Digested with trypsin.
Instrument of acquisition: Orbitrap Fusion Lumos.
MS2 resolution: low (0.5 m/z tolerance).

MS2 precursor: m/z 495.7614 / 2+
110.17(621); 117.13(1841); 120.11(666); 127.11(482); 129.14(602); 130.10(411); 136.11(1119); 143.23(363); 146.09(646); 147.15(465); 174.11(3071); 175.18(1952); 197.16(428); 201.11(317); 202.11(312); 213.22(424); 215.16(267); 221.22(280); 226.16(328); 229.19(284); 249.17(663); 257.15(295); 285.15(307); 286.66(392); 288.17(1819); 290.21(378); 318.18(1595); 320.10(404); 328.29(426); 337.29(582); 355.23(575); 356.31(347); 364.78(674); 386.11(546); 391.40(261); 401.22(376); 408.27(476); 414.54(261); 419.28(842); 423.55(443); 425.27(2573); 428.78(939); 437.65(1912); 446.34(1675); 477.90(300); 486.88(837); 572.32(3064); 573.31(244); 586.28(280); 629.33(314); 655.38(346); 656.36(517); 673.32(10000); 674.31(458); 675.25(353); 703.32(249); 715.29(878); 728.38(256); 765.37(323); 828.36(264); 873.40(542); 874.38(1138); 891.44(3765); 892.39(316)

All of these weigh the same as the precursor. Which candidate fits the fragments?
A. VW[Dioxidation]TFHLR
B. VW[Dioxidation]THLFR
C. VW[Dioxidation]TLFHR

A
Series b and y, matched ions: 13 for A, 10 for B and 10 for C.

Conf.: 0.90
Peak labels: [(288.17, "y2"), (425.27, "y3"), (572.32, "y4"), (286.66, "y4^2"), (673.32, "y5"), (891.44, "y6"), (446.34, "y6^2"), (318.18, "b2"), (419.28, "b3"), (703.32, "b5"), (408.27, "y3-NH3"), (655.38, "y5-H2O"), (656.36, "y5-NH3"), (873.40, "y6-H2O"), (874.38, "y6-NH3"), (401.22, "b3-H2O"), (290.21, "a2"), (486.88, "parent-H2O^2"), (110.17, "imm. H"), (120.11, "imm. F"), (573.31, "y4+i"), (674.31, "y5+i"), (892.39, "y6+i")]